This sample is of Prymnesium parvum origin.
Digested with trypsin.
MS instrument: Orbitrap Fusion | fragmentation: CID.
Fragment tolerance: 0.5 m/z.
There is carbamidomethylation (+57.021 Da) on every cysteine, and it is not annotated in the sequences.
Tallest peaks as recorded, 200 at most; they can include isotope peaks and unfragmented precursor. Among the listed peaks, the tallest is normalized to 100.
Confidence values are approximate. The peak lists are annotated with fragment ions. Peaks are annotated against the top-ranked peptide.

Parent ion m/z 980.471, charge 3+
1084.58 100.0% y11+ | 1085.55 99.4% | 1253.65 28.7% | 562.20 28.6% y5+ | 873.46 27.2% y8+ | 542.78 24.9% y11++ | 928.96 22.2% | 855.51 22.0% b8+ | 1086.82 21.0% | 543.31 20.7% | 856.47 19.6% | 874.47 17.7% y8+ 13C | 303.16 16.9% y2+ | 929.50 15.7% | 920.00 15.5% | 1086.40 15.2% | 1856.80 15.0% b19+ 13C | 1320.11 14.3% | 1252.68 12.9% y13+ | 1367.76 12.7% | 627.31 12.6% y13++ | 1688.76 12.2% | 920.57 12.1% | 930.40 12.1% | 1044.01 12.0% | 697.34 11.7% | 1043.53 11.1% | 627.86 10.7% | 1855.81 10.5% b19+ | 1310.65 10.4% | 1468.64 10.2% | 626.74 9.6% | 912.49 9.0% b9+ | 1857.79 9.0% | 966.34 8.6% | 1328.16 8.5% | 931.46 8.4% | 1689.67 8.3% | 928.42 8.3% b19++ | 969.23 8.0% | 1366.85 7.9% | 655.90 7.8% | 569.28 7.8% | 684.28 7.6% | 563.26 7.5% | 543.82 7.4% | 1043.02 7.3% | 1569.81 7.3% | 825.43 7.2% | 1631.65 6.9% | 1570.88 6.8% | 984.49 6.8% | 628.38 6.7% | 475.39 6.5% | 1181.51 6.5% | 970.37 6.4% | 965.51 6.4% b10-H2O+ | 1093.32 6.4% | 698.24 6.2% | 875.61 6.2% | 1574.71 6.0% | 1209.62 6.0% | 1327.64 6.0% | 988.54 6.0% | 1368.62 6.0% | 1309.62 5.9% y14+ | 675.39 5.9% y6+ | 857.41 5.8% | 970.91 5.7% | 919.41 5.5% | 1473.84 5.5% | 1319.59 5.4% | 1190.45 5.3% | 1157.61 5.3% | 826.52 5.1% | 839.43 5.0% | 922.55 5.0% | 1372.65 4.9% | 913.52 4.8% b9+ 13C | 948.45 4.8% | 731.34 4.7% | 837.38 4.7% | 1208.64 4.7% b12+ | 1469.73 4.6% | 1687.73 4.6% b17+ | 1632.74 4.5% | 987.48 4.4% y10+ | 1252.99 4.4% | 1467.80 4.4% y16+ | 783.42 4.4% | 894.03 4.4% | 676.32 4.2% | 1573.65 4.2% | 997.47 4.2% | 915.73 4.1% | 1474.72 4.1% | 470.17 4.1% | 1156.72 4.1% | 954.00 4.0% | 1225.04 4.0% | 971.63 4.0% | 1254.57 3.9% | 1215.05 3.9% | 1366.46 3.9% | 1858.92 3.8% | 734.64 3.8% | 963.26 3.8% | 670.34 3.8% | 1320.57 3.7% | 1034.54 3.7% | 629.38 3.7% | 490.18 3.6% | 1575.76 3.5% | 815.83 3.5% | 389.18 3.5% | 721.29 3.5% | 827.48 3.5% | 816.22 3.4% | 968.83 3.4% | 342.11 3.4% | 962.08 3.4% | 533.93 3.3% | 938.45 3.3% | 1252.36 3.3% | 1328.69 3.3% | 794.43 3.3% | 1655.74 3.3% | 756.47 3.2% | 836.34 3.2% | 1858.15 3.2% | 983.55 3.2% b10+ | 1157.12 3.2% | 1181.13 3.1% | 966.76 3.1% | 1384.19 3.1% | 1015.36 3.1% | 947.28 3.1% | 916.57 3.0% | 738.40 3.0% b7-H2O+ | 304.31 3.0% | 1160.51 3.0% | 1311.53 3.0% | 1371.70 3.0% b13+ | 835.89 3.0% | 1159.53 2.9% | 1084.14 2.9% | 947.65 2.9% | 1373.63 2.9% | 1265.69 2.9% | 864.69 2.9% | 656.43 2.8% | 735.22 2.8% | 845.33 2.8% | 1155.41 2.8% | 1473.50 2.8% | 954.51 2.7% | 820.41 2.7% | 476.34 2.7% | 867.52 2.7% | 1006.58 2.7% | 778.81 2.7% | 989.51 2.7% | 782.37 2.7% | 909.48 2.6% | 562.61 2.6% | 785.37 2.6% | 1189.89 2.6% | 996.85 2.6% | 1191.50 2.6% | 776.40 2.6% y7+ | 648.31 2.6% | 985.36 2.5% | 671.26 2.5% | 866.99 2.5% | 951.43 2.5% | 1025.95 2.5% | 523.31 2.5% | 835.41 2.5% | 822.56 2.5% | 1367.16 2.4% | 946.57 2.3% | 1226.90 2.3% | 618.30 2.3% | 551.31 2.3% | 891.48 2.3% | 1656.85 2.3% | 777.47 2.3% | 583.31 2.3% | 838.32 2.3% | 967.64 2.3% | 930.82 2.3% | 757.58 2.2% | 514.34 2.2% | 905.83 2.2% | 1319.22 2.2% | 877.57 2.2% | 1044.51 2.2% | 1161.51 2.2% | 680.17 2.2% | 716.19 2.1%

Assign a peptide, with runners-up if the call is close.
ASKPEDQVGAPQYTTGGPAPGGPTLSGDQR [0.99]

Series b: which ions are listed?
b8, b9, b10, b12, b13, b17 and b19.

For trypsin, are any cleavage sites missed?
No.

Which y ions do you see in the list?
y2, y5, y6, y7, y8, y10, y11, y13, y14 and y16.